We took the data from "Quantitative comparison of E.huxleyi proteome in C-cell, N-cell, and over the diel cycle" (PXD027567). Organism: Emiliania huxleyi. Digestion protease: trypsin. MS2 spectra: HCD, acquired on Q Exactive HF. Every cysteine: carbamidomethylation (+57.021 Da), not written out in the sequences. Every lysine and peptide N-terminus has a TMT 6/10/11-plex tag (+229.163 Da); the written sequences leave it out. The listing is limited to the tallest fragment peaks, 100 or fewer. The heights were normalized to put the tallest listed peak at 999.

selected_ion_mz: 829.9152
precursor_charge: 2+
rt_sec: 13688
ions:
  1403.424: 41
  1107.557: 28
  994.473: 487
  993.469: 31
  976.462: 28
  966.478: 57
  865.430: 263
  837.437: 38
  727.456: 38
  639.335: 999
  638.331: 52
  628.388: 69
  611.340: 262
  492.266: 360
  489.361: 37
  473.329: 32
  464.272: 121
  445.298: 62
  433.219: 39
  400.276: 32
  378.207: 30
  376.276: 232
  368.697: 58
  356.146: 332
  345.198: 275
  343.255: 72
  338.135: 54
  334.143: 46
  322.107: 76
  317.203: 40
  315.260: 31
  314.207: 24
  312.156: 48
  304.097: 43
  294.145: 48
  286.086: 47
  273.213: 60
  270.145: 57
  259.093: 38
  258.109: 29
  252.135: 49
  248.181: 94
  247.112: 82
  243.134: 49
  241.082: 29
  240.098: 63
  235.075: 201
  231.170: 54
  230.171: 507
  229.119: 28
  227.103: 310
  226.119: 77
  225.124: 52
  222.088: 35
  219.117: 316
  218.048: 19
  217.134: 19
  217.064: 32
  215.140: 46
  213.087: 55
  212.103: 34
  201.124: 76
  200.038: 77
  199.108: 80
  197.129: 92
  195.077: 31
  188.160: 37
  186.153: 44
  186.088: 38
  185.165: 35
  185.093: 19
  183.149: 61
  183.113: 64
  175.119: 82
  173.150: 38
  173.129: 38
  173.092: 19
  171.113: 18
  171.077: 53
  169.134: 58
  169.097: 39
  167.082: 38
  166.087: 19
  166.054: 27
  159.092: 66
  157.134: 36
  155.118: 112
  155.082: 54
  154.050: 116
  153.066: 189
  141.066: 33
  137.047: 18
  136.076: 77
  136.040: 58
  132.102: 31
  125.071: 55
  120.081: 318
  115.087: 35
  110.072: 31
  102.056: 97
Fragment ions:
m/z 132.102: y1 +L
m/z 231.170: y2 +V
m/z 378.207: y3 +M(ox)
m/z 345.198: b1 +D
m/z 492.266: b2 +F
m/z 639.335: b3 +F
m/z 865.430: b5 +PE
m/z 994.473: b6 +E
m/z 1107.557: b7 +I
m/z 314.207: y3-CH4SO
m/z 976.462: b6-H2O
m/z 317.203: a1
m/z 464.272: a2
m/z 611.340: a3
m/z 837.437: a5
m/z 966.478: a6
m/z 304.097: int(SSM(ox)-H2O)
m/z 322.107: int(SSM(ox))
m/z 334.143: int(SM(ox)V)
m/z 338.135: int(PEE-H2O)
m/z 356.146: int(PEE)
m/z 102.056: imm. E
m/z 120.081: imm. F
m/z 230.171: cleaved tag
Best hit: DFFPEEISSM(ox)VL, confident, 99%
PTMs: oxidation on M10
Formula: C73[13C]4H116N13[15N]O24S
Precursor error: +2.8 ppm
Explained intensity: 49%
Cleavages seen: 9 of 11
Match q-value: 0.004
Cleavage: one end was not made by the enzyme